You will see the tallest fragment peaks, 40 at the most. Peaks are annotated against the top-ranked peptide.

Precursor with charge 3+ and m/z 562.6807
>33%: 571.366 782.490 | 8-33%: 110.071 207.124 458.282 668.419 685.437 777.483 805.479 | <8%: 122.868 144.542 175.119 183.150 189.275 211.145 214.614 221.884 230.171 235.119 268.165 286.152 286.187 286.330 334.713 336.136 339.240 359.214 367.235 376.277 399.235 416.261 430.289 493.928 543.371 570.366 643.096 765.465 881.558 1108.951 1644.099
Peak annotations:
  175.119 y1 +R
  416.261 y3 +IQ
  685.437 y6 +LGV
  782.490 y7 +P
  881.558 y8 +V
  359.214 b1 +[TMT6plex]-E
  458.282 b2 +V
  571.366 b3 +L
  668.419 b4 +P
  805.479 b5 +H
  286.152 y2-NH3
  399.235 y3-NH3
  765.465 y7-NH3
  430.289 a2
  543.371 a3
  777.483 a5
  183.150 int. LP-CO
  207.124 int. PH-CO
  211.145 int. LP
  235.119 int. PH
  268.165 int. PLG
  367.235 int. VPLG
  110.071 imm(H)
  230.171 whole tag
Top candidate: [TMT6plex]-EVLPHVPLGVIQR
Confidence in the match: 99%
PTMs: a TMT 6/10/11-plex tag on the N-terminus | Calculated monoisotopic mass: 1685.0191 Da | Error: +0.7 ppm | Explained intensity: 89% | Bond coverage: 9 of 12 | Protein: Lipid droplet-regulating VLDL assembly factor AUP1 (AUP1, A0A8C0NSL0) | Taxon: Canis lupus | Stretches of unproven order: L8-V10, I11-Q12

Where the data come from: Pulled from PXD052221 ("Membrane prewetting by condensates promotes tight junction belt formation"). Organism: Canis lupus familiaris. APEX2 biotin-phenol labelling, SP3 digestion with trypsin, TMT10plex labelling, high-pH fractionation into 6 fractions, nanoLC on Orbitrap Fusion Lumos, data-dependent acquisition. Experimental condition: strain: MDCK-II. The proteins underwent trypsin digestion. Acquired on Orbitrap Fusion Lumos.